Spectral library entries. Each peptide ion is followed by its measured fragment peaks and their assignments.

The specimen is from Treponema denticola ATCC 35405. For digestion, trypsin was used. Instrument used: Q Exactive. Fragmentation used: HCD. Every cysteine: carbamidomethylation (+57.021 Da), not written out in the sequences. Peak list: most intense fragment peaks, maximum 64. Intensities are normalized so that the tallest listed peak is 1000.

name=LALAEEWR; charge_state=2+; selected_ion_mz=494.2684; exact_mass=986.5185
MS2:
120.08 <75>
129.10 <110>
130.09 <45>
133.08 <1000>
136.08 <59>
147.11 <57>
155.12 <20>
157.11 <18> [y1-H2O]
157.13 <488> [a2]
158.09 <112> [y1-NH3]
159.09 <85> [Imm-W]
173.09 <21> [int. AE-CO]
173.13 <20>
175.12 <229> [y1]
183.11 <58>
185.09 <16>
185.13 <381> [b2]
199.18 <16>
201.09 <54> [int. AE]
201.12 <19>
213.09 <18>
229.12 <27>
253.19 <20>
255.15 <148>
256.17 <23>
259.09 <27> [int. EE]
266.15 <38>
270.15 <20>
272.17 <75>
284.16 <68>
288.20 <16>
298.12 <28>
298.21 <28> [b3]
299.15 <16>
314.17 <23> [int. LAE]
327.14 <32>
330.13 <45> [int. AEE]
337.22 <22>
344.17 <119> [y2-NH3]
361.20 <345> [y2]
365.22 <45>
368.23 <23>
383.23 <48>
385.26 <18>
434.24 <35>
443.22 <16> [int. LAEE]
452.25 <110>
455.20 <31>
470.26 <51>
472.29 <32>
473.22 <23> [y3-NH3]
490.24 <95> [y3]
571.36 <18>
601.28 <32> [y4-H2O]
602.27 <18>
619.28 <189> [y4]
673.30 <21> [y5-NH3]
690.32 <411> [y5]
786.38 <20> [y6-NH3]
803.41 <319> [y6]
810.48 <23>
836.50 <25>
854.51 <654>
874.44 <193> [y7]
END
Certainty: 99%

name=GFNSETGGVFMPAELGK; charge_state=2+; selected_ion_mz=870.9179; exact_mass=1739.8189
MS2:
120.08 <488> [Imm-F]
129.10 <292> [y1-H2O]
130.09 <83> [y1-NH3]
136.08 <247>
141.10 <73> [int. PA-CO]
143.12 <44> [int. LG-CO]
147.11 <157> [y1]
157.06 <44>
159.08 <60> [int. TG]
169.10 <163> [int. PA]
169.13 <56>
171.11 <48> [int. LG]
172.07 <45>
175.12 <66>
177.10 <397> [a2]
184.07 <76> [int. NS-H2O]
186.12 <79> [y2-H2O]
187.07 <81>
187.14 <55>
197.13 <54>
202.08 <164> [int. NS]
204.13 <236> [y2]
205.10 <214> [b2]
213.16 <202>
215.14 <75> [int. EL-CO]
216.10 <44> [int. TGG]
217.08 <49> [int. SE]
243.13 <44> [int. EL]
261.12 <54>
262.12 <87> [int. FN]
294.18 <59>
298.14 <411> [int. PAE]
301.11 <76>
313.11 <56> [int. NSE-H2O]
315.17 <63> [int. TGGV]
317.22 <284> [y3]
319.14 <73> [b3]
327.13 <44>
331.12 <49> [int. NSE]
343.24 <44>
358.14 <50>
383.23 <94>
388.16 <67> [b4-H2O]
407.27 <69>
411.22 <222> [int. PAEL]
414.16 <43>
419.23 <76>
428.25 <77> [y4-H2O]
429.18 <67> [int. MPAE]
446.26 <148> [y4]
468.25 <49> [int. PAELG]
517.30 <64> [y5]
532.31 <65>
596.34 <90> [y6-H2O]
614.35 <1000> [y6]
745.39 <171> [y7]
825.48 <457>
892.46 <175> [y8]
956.53 <47>
1043.55 <85>
1048.55 <65> [y10]
1105.57 <104> [y11]
1156.64 <64>
1206.62 <91> [y12]
END
Certainty: 99%

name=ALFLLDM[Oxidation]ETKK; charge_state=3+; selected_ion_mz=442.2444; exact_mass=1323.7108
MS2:
120.08 <1000> [Imm-F]
129.10 <421> [y1-H2O]
130.09 <91> [y1-NH3]
136.08 <73>
143.12 <15>
147.11 <173> [y1]
155.08 <27>
157.13 <233> [a2]
159.09 <14>
162.09 <20>
173.09 <14>
173.13 <24>
175.12 <35>
178.95 <21>
183.08 <13>
183.11 <30>
183.15 <81>
185.13 <58> [b2]
186.12 <35>
187.14 <34>
199.18 <56> [int. LL-CO]
201.12 <88> [int. LD-CO]
209.09 <14>
211.14 <43>
226.12 <63>
227.18 <14> [int. LL]
229.12 <48> [int. LD]
230.15 <44> [int. TK]
231.15 <40>
233.17 <192> [int. LF-CO]
241.13 <28>
242.19 <22>
244.13 <47>
260.20 <112>
261.16 <59> [int. LF]
263.07 <16> [int. DM[Oxidation]]
267.15 <13>
272.17 <13>
275.21 <36> [y2]
294.18 <19>
326.17 <147>
333.19 <23>
375.22 <48>
376.25 <24> [y3]
380.15 <14>
408.19 <18>
411.26 <15>
426.20 <19>
439.25 <14>
488.31 <24>
543.33 <15>
545.27 <32>
555.26 <59>
573.27 <95>
585.36 <48>
588.33 <31>
652.34 <28> [y5]
703.36 <56> [y6-CH4SO]
704.36 <14>
721.33 <13>
767.36 <44> [y6]
816.45 <69> [y7-CH4SO]
880.45 <50> [y7]
929.52 <14>
END
Certainty: 99%

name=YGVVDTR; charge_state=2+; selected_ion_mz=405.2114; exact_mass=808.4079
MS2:
120.08 <51>
129.10 <129> [int. GV-CO]
130.09 <41>
136.08 <1000> [Imm-Y]
144.08 <20>
147.04 <57>
147.11 <46>
148.08 <67>
155.12 <40>
157.10 <24> [int. GV]
158.09 <81> [y1-NH3]
171.15 <37>
175.12 <249> [y1]
183.11 <15>
183.15 <18>
193.10 <75> [a2]
203.12 <46>
217.08 <21> [int. DT]
221.09 <181> [b2]
231.12 <20>
232.14 <39>
237.16 <61>
241.13 <15>
257.16 <23>
258.15 <23> [y2-H2O]
259.14 <67> [y2-NH3]
275.14 <15>
276.17 <945> [y2]
320.16 <19> [b3]
374.17 <35> [y3-NH3]
388.20 <18>
391.19 <77> [y3]
490.26 <101> [y4]
557.30 <70>
589.33 <60> [y5]
646.35 <290> [y6]
END
Certainty: 99%

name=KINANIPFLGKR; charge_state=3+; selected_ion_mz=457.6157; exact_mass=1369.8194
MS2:
120.08 <448> [Imm-F]
129.10 <1000>
130.09 <226>
136.08 <516>
143.12 <104>
147.11 <356>
157.13 <135>
158.09 <131> [y1-NH3]
159.09 <114>
173.13 <184>
175.12 <717> [y1]
183.11 <94>
183.15 <90>
185.13 <72>
185.17 <85>
186.09 <158>
186.12 <129>
197.13 <172>
197.17 <75>
198.12 <69>
199.18 <631>
201.12 <167>
213.09 <65>
215.14 <122>
217.13 <243>
219.11 <65>
226.12 <87>
227.18 <130>
228.13 <87>
229.12 <98>
242.19 <62> [b2]
245.13 <162>
260.20 <288>
296.12 <98>
300.13 <99> [int. NAN]
314.13 <292>
343.21 <89> [y3-NH3]
359.22 <117> [y6++]
360.24 <275> [y3]
366.18 <71>
375.23 <107>
399.22 <94>
411.15 <62>
413.21 <66> [int. INAN]
427.22 <84>
427.27 <73> [b4]
429.16 <156>
473.32 <402> [y4]
479.26 <77>
496.29 <76>
507.26 <70>
524.28 <350> [b5-NH3]
541.31 <117> [b5]
555.32 <82>
573.33 <526>
620.39 <405> [y5]
626.40 <70> [a6]
637.37 <91> [b6-NH3]
654.39 <162> [b6]
685.44 <76>
688.35 <162>
700.41 <65> [y6-NH3]
717.44 <741> [y6]
801.44 <73>
END
Certainty: 99%